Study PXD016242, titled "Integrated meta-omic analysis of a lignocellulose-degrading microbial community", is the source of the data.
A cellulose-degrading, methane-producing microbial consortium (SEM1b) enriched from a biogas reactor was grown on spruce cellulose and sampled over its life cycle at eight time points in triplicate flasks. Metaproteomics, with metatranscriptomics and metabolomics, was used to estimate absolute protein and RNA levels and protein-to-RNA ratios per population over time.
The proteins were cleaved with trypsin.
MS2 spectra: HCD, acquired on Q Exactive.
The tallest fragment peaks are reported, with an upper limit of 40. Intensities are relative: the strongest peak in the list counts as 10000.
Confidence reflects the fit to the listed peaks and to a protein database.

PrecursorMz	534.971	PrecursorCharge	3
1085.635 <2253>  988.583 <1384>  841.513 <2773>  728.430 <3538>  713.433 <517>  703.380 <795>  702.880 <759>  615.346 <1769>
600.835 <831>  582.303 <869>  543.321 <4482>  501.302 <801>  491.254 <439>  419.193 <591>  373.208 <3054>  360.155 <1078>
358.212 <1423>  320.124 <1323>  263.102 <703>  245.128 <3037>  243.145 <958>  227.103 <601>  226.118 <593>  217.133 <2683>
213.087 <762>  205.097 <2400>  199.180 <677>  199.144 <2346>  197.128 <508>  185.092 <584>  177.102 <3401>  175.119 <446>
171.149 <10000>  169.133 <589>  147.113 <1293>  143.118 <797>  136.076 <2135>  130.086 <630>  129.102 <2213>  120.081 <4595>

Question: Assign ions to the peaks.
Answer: 147.11 y1, 373.21 y3, 501.30 y4, 615.35 y5, 728.43 y6, 841.51 y7, 988.58 y8, 1085.64 y9, 543.32 y9++, 600.84 y10++, 702.88 y12++, 199.14 b2, 129.10 y1-H2O, 130.09 y1-NH3, 171.15 a2, 177.10 internal-GF-CO, 185.09 internal-DP-CO, 205.10 internal-GF, 213.09 internal-DP, 217.13 internal-PF-CO, 227.10 internal-PE, 243.15 internal-NK, 245.13 internal-PF, 263.10 internal-FD, 320.12 internal-GFD, 358.21 internal-PFI, 360.16 internal-FDP, 419.19 internal-VGFD, 713.43 internal-PFIINK, 120.08 imm(F), 703.38 y12++ 13C

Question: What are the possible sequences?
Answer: VVGFDPFIINKPEK (99%)

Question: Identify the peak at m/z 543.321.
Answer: m/z 543.321 represents y9++, namely the last 9 residues (PFIINKPEK), charge 2+.

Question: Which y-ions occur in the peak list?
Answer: y1, y3, y4, y5, y6, y7, y8, y9, y10 and y12.

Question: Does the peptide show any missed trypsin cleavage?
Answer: It has none.